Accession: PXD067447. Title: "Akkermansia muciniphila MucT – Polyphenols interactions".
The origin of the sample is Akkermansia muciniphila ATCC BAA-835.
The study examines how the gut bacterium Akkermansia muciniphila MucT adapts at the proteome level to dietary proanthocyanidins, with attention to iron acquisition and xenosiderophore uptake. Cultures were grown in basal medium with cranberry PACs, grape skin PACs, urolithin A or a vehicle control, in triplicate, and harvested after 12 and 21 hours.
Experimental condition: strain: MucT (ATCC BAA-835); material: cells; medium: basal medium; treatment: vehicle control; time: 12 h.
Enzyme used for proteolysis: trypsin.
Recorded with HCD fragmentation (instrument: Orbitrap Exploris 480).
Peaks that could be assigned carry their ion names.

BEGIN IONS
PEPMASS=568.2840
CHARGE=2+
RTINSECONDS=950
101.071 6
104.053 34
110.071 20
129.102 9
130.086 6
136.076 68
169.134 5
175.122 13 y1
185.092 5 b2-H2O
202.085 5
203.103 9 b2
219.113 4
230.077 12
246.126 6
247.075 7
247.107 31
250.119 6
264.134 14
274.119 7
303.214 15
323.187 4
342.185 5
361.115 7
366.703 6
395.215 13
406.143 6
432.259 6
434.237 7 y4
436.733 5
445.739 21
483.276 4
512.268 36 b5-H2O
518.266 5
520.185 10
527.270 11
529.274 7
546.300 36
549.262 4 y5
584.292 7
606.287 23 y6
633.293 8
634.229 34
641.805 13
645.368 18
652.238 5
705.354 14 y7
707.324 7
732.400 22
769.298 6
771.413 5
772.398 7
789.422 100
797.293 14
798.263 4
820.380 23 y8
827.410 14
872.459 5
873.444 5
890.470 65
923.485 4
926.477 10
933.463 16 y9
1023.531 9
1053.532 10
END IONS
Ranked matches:
1) TTLDVGDATSR (very strong)
Calculated monoisotopic mass: 1134.5517 Da; Mass error: +1.6 ppm; Explained intensity: 16%; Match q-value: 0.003; From protein: Asparagine--tRNA ligase (asnS, B2UPZ1); Residues: 175-185; Precursor neutral mass: 1134.553 Da; Peptide ends: one end was not made by the enzyme